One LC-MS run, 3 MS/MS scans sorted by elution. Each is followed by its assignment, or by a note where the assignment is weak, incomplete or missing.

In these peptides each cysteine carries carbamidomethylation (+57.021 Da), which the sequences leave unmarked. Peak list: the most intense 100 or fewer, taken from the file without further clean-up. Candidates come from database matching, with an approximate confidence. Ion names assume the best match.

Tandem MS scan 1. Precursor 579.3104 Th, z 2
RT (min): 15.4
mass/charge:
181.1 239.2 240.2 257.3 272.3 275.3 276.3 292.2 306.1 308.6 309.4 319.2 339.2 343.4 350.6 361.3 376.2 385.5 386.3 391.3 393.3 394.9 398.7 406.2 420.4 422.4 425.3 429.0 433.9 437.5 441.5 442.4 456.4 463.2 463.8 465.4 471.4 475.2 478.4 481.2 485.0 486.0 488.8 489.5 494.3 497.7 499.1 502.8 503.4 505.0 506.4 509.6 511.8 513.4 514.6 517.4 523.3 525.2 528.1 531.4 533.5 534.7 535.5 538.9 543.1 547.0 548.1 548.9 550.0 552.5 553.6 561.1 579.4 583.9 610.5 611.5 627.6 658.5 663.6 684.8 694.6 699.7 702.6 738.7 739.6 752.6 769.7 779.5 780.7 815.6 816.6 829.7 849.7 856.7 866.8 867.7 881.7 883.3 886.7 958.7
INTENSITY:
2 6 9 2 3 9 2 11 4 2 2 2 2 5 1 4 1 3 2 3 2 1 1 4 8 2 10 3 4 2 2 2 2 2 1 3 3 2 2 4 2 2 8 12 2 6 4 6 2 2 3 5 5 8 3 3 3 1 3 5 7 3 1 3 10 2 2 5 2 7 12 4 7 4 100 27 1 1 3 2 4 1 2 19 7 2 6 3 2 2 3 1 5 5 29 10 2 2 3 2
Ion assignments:
272.3: y2
275.3: b2-NH3
292.2: b2
343.4: y3
420.4: b3
456.4: y4
513.4: y5
514.6: y5 isotope
531.4: b4-NH3
610.5: y6
611.5: y6 isotope
738.7: y7
739.6: y7 isotope
849.7: y8-NH3
866.8: y8
867.7: y8 isotope
886.7: b8
Candidate peptides:
  YQQKPGLAPR: 0.99
Protein: Immunoglobulin kappa variable 3D-20 (IGKV3D-20, A0A0C4DH25)

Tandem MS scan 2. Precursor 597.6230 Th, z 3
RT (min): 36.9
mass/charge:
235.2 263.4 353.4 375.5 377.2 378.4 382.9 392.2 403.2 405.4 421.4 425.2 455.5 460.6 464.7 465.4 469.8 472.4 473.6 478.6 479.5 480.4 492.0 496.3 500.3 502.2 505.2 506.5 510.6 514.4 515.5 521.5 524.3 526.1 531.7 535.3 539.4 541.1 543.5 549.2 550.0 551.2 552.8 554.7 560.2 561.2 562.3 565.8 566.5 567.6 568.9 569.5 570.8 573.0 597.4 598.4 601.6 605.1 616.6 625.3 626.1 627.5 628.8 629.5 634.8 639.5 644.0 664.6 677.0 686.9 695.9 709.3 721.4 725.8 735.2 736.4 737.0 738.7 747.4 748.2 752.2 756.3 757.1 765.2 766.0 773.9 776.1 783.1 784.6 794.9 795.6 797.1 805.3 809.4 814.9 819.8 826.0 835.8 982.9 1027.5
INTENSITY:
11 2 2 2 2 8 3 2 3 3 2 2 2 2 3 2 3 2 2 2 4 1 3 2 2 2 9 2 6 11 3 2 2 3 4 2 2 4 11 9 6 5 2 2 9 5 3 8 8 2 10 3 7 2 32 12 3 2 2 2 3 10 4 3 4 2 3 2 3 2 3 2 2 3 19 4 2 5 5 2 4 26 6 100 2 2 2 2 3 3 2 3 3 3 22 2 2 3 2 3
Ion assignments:
235.2: a2
505.2: b5
514.4: y4 or b9++
543.5: y14+++
560.2: y9++
627.5: y5
756.3: y13-H2O++ or y13-NH3++
765.2: y13++
809.4: b7
814.9: y14++
1027.5: b9
Candidate peptides:
  YVGGQEHFAHLLILR with a calcium ion in place of two protons (+37.947 Da); the site is not settled: 0.90
Protein: Alpha-1-acid glycoprotein 1 (ORM1, P02763)

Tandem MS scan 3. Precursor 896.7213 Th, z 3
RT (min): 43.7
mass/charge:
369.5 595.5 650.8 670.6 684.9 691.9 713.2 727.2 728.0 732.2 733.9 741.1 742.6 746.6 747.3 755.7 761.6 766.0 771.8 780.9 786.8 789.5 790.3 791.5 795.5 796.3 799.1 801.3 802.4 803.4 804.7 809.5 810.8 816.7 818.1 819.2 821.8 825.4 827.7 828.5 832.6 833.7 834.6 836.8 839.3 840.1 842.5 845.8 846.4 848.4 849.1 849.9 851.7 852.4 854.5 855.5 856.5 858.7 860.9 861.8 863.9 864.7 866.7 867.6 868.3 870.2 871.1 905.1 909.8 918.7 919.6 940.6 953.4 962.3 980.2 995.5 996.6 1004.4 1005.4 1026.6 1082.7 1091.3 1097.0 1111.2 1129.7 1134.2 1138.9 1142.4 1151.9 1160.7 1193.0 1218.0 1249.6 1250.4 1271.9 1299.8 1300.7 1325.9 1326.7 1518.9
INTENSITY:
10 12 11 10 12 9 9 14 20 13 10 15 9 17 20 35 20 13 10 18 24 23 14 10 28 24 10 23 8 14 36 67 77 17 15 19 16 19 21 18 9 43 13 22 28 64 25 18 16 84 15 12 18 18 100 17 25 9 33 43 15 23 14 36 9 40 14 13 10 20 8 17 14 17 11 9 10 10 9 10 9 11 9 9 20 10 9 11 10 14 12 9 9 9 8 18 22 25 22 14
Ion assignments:
650.8: b11++
809.5: b7
810.8: b20+++
825.4: y13++
848.4: b21+++
905.1: b15++
940.6: y15++
962.3: b16++
1026.6: b17++
1160.7: y19++
1271.9: b21++
1300.7: b11
Candidate peptides:
  LVRPEVDVMCTAFHDNEETFLK with a calcium ion in place of two protons (+37.947 Da); the site is not settled: 0.30
  another sequence or form: 0.70

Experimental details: Material from Homo sapiens was analysed. Sample details: material: cerebrospinal fluid; clinical group: pneumococcal meningitis; time: hospital admission, before antibiotics. The proteins had been digested by trypsin. For these measurements the instrument was LTQ Orbitrap and fragmentation was done by CID. The fragment scans are low resolution (about ±0.5 m/z).